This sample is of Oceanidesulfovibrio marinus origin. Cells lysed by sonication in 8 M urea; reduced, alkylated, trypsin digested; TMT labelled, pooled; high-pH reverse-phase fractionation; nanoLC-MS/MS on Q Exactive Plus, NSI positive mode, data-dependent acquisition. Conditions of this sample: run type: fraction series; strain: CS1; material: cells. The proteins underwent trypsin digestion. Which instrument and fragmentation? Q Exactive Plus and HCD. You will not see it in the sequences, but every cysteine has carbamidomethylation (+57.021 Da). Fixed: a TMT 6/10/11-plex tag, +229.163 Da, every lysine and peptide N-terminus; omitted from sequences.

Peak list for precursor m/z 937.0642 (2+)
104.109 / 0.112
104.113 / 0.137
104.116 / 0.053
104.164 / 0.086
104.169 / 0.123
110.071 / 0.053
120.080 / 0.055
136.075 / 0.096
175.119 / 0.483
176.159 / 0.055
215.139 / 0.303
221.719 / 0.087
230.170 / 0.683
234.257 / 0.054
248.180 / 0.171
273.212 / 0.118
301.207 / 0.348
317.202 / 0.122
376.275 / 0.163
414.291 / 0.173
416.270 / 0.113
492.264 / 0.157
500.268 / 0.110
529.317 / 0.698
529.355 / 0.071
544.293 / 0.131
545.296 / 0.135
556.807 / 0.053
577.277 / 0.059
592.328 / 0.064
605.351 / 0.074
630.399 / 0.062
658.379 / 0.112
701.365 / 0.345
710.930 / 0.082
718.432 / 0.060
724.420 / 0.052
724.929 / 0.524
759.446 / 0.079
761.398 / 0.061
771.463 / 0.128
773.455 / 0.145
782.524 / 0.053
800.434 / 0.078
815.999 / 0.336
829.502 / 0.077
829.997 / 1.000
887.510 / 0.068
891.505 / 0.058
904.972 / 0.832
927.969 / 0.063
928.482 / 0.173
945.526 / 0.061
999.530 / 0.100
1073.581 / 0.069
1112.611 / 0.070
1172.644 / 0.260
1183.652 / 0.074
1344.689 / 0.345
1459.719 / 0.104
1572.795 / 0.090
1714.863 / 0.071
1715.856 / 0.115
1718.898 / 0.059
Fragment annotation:
ion	m/z
y(2) +PV	215.139
b(1) +S	317.202
b(2) +V	416.270
b(3) +L	529.355
b(4) +T	630.399
b(5) +E	759.446
b(6) +Q	887.510
b(9)^2+ +GFK	724.929
b(10)^2+ +P	773.455
b(11)^2+ +I	829.997
b(8)-H2O	1073.581
imm. F	120.080
whole tag	230.170
Peptide: SVLTEQGFKPIPV
Match confidence: 99%
Mods: only the fixed ones | Monoisotopic mass: 1872.1126 Da | Precursor mass error: +0.6 ppm | Explained intensity: 30% | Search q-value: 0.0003 | Neutral mass: 1872.114 Da | Termini: one end was not made by the enzyme